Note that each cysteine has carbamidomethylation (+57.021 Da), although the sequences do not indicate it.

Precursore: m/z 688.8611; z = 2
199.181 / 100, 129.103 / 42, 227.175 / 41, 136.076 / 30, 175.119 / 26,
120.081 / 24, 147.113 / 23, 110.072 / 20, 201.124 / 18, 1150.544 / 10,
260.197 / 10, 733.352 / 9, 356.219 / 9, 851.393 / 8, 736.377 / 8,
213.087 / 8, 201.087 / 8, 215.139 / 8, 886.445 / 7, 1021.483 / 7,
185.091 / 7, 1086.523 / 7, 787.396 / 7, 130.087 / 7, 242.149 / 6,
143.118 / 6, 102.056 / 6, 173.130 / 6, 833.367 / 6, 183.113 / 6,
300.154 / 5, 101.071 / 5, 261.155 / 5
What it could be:
#1 LIEAVDNM[Oxidation]LTNK: 99%
Elemental formula: C58H101N15O21S; Monoisotopic mass: 1375.7017 Da; Error: +4.3 ppm; Matched intensity: 56%; Backbone bonds with an ion: 5 of 11; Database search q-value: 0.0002; Species: Mus musculus; Neutral mass: 1375.708 Da
Annotation: 199.181 a2, 129.103 y1-H2O, 227.175 b2, 147.113 y1, 1150.544 y10, 356.219 b3, 851.393 y7, 201.087 int EA, 215.139 int LT, 787.396 y7-CH4SO, 130.087 y1-NH3, 102.056 immonium E, 300.154 int EAV, 261.155 y2

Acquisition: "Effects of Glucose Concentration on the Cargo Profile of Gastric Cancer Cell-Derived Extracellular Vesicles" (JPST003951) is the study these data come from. The sample derives from Mus musculus. Experimental condition: strain: GAN-KP gastric cancer cells; material: extracellular vesicles from conditioned medium. The proteins were cleaved with trypsin. Instrument: Q Exactive.